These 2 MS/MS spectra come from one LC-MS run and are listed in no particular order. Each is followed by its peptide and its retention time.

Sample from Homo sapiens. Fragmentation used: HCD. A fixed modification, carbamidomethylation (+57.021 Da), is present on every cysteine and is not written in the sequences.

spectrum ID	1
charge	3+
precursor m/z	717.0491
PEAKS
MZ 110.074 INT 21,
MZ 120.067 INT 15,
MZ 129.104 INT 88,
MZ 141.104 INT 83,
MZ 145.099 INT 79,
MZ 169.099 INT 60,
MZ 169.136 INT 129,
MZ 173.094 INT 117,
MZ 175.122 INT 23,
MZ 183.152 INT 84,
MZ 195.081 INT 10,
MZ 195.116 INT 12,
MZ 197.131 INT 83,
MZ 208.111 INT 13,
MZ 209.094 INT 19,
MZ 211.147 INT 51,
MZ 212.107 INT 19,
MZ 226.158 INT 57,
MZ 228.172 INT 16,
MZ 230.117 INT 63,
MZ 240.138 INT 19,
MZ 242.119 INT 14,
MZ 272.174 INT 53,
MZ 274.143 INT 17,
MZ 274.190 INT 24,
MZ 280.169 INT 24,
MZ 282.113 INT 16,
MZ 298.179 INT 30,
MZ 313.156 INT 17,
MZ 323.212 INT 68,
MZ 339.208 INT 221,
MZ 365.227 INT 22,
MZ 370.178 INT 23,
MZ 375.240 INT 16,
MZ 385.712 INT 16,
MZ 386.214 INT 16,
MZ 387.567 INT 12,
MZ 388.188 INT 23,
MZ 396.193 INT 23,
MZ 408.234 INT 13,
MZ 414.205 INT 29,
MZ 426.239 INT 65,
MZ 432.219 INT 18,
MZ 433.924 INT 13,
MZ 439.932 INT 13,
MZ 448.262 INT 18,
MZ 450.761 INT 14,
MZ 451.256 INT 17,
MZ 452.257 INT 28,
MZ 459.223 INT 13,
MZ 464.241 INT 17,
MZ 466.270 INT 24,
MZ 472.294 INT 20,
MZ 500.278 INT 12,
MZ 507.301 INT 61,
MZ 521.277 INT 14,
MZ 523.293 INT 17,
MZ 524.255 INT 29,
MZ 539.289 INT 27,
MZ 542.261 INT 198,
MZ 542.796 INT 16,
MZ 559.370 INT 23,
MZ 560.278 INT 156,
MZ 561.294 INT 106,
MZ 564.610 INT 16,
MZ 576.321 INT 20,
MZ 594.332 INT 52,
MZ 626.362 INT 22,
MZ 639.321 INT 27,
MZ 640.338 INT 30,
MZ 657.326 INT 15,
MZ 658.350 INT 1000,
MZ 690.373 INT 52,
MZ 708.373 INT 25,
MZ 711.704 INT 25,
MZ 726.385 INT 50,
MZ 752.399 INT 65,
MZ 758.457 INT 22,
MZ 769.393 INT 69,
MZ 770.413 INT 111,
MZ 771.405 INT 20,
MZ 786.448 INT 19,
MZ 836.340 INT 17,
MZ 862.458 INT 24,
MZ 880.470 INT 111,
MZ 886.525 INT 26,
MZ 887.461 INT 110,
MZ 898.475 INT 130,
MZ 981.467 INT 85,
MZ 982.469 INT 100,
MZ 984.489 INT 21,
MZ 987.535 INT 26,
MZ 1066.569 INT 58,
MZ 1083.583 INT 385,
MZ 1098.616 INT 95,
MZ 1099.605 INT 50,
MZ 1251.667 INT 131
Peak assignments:
mz,ion
658.350,y_6
1083.583,y_10
339.208,QPL internal
542.261,b_6-18
560.278,b_6
1251.667,y_12
898.475,b_9
169.136,PV-28 internal
173.094,b_2
770.413,b_8
880.470,b_9-18
887.461,y_8
561.294,y_5
183.152,PL-28 internal
141.104,PA-28 internal
197.131,PV internal
145.099,a_2
323.212,PPK internal
426.239,PVTQ internal
752.399,b_8-18
230.117,TQ internal
507.301,PLQPA internal
169.099,PA internal
1066.569,b_11
226.158,PK internal
690.373,y_13^2
594.332,PAPVTQ internal
211.147,PL internal
640.338,y_6-18
298.179,PVT internal
414.205,b_5-18
452.257,PPKE internal
639.321,b_7-18
539.289,PPKES internal
466.270,PAPVT internal
280.169,PVT-18 internal
388.188,TGTQ internal
212.107,TQ-18 internal
432.219,b_5
313.156,b_4-18
523.293,PVTQP internal
274.143,b_3
464.241,y_4
120.067,y_1
657.326,b_7
195.116,PP internal
Candidate: TATGTQPLQPAPVTQPPKEST, firm, 99%
Eluted at 32.2 min

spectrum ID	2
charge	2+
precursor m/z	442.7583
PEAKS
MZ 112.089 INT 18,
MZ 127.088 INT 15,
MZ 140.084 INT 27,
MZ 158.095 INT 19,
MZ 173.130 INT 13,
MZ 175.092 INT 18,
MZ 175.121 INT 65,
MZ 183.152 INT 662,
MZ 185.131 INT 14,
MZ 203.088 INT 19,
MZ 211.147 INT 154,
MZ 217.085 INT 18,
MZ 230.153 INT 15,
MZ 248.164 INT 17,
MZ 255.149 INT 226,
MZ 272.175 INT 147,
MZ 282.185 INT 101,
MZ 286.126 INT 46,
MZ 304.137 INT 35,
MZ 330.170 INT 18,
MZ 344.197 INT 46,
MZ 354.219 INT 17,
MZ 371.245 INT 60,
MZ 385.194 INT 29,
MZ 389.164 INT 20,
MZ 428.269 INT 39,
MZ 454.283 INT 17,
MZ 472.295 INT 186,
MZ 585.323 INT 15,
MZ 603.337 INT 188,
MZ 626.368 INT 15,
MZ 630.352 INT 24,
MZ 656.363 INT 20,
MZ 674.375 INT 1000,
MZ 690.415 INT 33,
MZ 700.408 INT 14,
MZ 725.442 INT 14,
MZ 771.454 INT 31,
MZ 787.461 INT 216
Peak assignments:
mz,ion
674.375,y_6
183.152,a_2
255.149,y_2-17
787.461,y_7
603.337,y_5
472.295,y_4
211.147,b_2
272.175,y_2
282.185,b_3
175.121,y_1
371.245,y_3
286.126,AMT-18 internal
304.137,AMT internal
656.363,y_6-18
158.095,y_1-17
203.088,AM internal
112.089,imm(R-17)
175.092,AM-28 internal
354.219,y_3-17
454.283,y_4-18
585.323,y_5-18
185.131,IA internal
Candidate: PIAMTVPR, firm, 99%
Eluted at 33.3 min